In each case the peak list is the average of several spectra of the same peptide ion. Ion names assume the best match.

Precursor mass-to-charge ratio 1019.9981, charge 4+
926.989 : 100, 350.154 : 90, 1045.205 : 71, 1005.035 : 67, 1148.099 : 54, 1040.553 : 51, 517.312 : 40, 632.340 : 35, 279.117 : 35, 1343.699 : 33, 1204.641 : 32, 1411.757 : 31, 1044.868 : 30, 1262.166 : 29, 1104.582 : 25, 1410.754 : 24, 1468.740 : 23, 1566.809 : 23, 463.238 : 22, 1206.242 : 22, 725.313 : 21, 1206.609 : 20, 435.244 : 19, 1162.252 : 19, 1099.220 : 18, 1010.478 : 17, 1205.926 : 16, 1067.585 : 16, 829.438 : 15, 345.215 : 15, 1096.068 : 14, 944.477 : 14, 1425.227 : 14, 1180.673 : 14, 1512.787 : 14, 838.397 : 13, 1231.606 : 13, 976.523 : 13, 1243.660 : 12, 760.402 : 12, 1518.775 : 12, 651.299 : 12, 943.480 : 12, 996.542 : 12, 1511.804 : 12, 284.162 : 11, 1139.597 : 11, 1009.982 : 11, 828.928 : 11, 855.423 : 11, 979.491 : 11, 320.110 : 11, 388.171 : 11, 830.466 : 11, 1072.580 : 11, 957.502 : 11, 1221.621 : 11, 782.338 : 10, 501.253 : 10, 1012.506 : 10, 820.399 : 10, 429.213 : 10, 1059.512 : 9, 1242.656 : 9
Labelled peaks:
mz,ion
926.989,y17++
350.154,b3
1045.205,y29+++ M+1
1005.035,y19++
1148.099,y22++
1040.553,y20++
517.312,y5
632.340,y6
279.117,b2
1343.699,y25++
1204.641,y23++
1044.868,y29+++
1262.166,y24++
1104.582,y21++
1468.740,y27++
1566.809,y29++
463.238,b4
725.313,internal PVSYYD
435.244,a4
1099.220,y30+++
829.438,y15++ M+1
1096.068,y21-NH3++
1425.227,y26++
976.523,y18++
1243.660,y11-H2O M+1
760.402,y14++
651.299,b6
284.162,internal PVS
828.928,y15++
979.491,y27+++
320.110,internal MGM
957.502,y9
782.338,b7
1012.506,y28+++
1242.656,y11-H2O
Sequence: MFAIMGMYPVSYYDLSQAGVPVHSTAFRPIDDASLAR
Confidence: confident
Mods: none | Chemical formula: C184H278N46O53S3 | Monoisotopic mass: 4075.9635 Da | From protein: 2-oxoadipate dioxygenase/decarboxylase (ydcJ, P76097)

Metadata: organism=Escherichia coli. Frag. method: HCD.